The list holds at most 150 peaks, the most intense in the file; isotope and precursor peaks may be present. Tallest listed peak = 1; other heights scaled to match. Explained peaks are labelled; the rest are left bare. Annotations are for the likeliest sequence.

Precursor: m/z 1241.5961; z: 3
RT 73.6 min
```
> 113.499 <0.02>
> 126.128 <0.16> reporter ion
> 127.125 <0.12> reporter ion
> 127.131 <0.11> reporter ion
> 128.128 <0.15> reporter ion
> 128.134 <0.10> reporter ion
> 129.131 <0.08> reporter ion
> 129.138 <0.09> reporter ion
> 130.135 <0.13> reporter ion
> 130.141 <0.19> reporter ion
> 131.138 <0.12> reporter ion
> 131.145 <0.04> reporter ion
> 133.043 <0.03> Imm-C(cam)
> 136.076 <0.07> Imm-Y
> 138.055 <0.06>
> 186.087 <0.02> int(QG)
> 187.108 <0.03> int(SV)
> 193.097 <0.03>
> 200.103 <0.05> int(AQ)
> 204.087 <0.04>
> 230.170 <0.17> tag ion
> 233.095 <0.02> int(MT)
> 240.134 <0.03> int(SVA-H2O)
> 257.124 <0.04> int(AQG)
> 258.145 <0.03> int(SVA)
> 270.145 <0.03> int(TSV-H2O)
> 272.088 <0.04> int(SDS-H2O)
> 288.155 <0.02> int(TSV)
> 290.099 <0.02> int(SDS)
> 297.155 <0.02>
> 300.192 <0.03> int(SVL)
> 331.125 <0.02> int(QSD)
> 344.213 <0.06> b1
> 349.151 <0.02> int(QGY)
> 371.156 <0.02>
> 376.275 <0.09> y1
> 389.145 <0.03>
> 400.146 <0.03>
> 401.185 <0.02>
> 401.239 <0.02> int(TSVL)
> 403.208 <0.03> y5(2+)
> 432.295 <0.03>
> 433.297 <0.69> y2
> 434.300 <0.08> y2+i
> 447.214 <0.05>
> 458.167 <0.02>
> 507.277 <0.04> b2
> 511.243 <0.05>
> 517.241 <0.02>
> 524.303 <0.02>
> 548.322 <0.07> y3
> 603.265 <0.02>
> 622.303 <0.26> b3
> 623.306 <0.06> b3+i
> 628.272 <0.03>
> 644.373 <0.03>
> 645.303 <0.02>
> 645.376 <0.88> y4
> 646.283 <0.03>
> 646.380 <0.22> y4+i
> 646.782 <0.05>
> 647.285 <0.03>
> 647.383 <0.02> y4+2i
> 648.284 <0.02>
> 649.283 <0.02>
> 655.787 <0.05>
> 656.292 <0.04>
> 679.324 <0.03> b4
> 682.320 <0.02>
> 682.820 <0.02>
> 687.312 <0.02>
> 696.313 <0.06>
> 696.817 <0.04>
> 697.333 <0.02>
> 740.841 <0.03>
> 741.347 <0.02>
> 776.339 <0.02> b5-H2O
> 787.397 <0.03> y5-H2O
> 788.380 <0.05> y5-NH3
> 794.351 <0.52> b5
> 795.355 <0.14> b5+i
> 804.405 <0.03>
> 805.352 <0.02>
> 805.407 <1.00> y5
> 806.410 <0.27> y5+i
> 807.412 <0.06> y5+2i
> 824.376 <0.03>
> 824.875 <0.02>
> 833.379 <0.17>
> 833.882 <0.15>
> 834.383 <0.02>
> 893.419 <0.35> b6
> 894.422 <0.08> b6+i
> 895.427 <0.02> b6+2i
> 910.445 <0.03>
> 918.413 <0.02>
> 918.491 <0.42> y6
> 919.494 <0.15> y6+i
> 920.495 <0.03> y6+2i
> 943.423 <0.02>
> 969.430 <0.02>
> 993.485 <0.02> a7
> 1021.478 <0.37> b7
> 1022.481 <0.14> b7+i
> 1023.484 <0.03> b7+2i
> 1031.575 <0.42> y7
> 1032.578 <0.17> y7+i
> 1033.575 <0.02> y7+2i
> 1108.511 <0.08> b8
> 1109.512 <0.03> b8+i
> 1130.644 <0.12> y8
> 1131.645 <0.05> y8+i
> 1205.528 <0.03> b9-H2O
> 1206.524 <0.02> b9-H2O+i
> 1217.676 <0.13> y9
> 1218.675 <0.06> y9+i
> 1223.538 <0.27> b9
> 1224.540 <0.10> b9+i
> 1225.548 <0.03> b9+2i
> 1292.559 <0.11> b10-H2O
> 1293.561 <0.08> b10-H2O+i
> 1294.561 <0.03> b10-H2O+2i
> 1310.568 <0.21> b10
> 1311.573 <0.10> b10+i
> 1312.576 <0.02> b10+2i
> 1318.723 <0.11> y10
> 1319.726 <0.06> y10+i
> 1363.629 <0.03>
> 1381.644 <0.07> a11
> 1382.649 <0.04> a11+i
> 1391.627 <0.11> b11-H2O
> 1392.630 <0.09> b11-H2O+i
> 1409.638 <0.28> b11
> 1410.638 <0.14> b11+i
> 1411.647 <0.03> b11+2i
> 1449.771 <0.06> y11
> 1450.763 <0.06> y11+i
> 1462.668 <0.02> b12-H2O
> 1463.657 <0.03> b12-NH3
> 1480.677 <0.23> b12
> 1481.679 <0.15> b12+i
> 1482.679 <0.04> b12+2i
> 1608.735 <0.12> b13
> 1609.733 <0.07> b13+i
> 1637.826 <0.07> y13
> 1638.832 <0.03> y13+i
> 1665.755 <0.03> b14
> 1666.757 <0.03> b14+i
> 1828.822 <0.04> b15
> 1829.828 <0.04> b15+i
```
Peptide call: [TMT6plex]-NYDGDVQSDSVAQGYGSLGMMTSVLIC[Carbamidomethyl]PDGK[TMT6plex] (confident)
Mods: a TMT 6/10/11-plex tag on the N-terminus, carbamidomethylation on C27 and a TMT 6/10/11-plex tag on K31 | Chemical formula: C152[13C]8H254N38[15N]2O55S3 | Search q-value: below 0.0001 | From protein: Isocitrate dehydrogenase [NADP] cytoplasmic (Idh1, O88844) | Organism: Mus musculus

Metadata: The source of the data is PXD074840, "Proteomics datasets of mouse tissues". The biological material was derived from Mus musculus. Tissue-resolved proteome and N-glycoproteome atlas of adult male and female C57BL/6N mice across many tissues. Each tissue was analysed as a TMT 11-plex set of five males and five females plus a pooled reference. Sample details: strain: C57BL/6N; sex: male and female mixed in TMT set. Proteins were subjected to digestion with trypsin. Acquisition: HCD on Orbitrap Exploris 240.